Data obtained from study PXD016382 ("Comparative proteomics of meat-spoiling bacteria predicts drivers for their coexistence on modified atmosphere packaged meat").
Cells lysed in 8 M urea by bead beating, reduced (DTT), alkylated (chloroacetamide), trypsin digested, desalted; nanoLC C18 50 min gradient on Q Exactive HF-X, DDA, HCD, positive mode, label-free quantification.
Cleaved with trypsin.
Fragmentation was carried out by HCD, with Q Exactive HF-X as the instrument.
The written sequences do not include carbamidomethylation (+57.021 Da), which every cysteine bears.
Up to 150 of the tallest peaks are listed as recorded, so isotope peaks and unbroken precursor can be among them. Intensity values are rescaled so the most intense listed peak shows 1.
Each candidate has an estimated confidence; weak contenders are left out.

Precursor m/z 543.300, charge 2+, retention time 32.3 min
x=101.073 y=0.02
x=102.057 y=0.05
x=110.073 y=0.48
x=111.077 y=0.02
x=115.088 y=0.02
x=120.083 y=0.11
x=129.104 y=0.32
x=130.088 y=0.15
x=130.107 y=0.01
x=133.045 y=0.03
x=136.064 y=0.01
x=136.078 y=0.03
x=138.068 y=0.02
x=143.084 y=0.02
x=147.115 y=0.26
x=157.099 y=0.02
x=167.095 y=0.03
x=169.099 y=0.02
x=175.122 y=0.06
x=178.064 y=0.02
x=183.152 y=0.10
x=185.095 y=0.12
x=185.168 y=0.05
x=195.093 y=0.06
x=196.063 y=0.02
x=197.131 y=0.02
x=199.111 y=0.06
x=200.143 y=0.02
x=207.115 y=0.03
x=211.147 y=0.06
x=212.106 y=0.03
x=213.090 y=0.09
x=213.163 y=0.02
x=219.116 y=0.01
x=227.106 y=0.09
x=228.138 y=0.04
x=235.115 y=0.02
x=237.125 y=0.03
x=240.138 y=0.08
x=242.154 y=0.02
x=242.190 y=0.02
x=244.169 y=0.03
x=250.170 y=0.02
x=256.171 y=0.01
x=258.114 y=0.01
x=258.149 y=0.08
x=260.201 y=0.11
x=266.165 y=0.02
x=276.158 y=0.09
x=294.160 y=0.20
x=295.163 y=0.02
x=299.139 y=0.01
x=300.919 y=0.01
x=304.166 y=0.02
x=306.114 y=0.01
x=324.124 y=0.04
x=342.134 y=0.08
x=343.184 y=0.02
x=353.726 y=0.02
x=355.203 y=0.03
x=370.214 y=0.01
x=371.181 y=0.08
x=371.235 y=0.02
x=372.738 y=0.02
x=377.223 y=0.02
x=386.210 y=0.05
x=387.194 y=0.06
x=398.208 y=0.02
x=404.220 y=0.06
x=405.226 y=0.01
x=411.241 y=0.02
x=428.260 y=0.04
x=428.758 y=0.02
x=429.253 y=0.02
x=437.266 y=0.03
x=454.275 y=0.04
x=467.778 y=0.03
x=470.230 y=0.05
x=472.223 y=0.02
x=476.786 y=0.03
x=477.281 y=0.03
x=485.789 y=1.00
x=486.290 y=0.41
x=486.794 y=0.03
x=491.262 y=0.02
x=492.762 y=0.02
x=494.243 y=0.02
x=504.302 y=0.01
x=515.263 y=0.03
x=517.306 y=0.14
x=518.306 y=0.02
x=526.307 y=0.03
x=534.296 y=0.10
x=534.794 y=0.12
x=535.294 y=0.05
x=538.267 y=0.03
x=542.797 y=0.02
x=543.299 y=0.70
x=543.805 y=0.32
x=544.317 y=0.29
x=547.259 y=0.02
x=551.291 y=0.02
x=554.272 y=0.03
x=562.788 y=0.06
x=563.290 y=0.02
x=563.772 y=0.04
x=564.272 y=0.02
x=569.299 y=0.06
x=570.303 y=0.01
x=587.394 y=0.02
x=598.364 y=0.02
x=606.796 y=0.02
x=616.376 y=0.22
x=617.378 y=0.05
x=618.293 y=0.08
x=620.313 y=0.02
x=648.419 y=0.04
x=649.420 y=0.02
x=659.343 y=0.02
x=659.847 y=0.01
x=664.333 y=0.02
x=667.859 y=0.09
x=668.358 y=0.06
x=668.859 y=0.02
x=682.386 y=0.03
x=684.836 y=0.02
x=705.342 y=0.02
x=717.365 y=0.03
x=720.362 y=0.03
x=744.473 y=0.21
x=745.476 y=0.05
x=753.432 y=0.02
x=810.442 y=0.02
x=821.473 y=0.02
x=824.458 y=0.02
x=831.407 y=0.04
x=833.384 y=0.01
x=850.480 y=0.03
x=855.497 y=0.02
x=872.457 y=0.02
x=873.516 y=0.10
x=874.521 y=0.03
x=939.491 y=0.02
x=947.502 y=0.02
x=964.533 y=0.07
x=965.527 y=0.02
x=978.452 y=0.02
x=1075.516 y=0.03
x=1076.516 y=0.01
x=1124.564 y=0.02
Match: DPEKVIQEK
Confidence: near certain
Modifications: none | Explained intensity: 60%
Peak assignments: y1 (147.115), y2 (276.158), y3 (404.220), y4 (517.306), y5 (616.376), y6 (744.473), y6(2+) (372.738), y7 (873.516), y7(2+) (437.266), y8(2+) (485.789), b2 (213.090), b3 (342.134), b4 (470.230), b5 (569.299), b6 (682.386), b7 (810.442), b8 (939.491), y1-H2O (129.104), y1-NH3 (130.088), y2-H2O (258.149), y3-H2O (386.210), y3-NH3 (387.194), y5-H2O (598.364), y7-H2O (855.497), y7-H2O(2+) (428.260), y8-H2O(2+) (476.786), b3-H2O (324.124), b4-NH3(2+) (227.106), b5-H2O (551.291), a2 (185.095), parent-H2O(2+) (534.296), parent-NH3(2+) (534.794), parent(2+) (543.299), internal-VI-CO (185.168), internal-VI (213.163), internal-IQ (242.154), internal-QE (258.114), internal-PEK (355.203), internal-PEKV (454.275), immonium Q (101.073), immonium E (102.057), y1-H2O isotope (130.107), y3 isotope (405.226), y7-H2O(2+) isotope (428.758), y8(2+) isotope (486.290), y8(2+) 2nd isotope (486.794), y4 isotope (518.306), parent-NH3(2+) isotope (535.294), parent(2+) isotope (543.805), b5 isotope (570.303), y5 isotope (617.378), y6 isotope (745.476), y7 isotope (874.521)